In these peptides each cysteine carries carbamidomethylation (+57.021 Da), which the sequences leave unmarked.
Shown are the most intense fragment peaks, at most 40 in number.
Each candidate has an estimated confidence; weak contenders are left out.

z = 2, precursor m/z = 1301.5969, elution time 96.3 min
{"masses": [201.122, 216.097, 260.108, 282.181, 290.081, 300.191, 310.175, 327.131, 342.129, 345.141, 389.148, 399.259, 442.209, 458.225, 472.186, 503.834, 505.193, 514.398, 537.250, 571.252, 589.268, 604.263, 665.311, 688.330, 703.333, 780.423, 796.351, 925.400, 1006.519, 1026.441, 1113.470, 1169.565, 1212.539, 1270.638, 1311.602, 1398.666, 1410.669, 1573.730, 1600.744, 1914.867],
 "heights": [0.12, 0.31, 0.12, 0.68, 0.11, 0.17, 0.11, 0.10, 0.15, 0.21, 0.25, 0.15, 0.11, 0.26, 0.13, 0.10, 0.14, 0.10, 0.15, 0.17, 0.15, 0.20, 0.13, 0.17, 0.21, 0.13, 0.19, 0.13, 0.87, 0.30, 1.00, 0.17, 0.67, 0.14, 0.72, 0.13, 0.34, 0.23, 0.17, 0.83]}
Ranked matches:
* VTVVCEPEDYVVVSTEMQSSESK | very high
Mods: only the fixed ones
Calculated mass: 2601.1826 Da
Explained intensity: 69%
Cleavages seen: 14 of 22
Protein: Bifunctional purine biosynthesis protein ATIC (ATIC, P31939)
Protein's organism: Homo sapiens
Precursor neutral mass: 2601.179 Da
Annotation:
201.122  b2+
216.097  QS internal
260.108  VC internal
282.181  b3-H2O+
290.081  CE internal
300.191  b3+
342.129  PED internal
389.148  VCE internal
399.259  b4+
505.193  PEDY internal
537.250  y5+
604.263  PEDYV internal
665.311  y6+
688.330  b6+
796.351  y7+
925.400  y8+
1026.441  y9+
1113.470  y10+
1212.539  y11+
1311.602  y12+
1410.669  y13+
1573.730  y14+
1914.867  y17+

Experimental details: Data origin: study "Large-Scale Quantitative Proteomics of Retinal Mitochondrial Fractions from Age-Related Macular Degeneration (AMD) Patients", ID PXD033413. Organism of origin: Homo sapiens. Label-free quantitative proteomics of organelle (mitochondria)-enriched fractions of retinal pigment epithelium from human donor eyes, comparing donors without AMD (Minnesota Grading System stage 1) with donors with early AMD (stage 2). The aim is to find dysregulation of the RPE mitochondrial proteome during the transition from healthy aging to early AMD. Sample details: material: retinal pigment epithelium, organelle-enriched fraction; clinical group: early AMD (Minnesota Grading System stage 2). The peptides come from proteins digested with trypsin. Acquired on Orbitrap Fusion Lumos.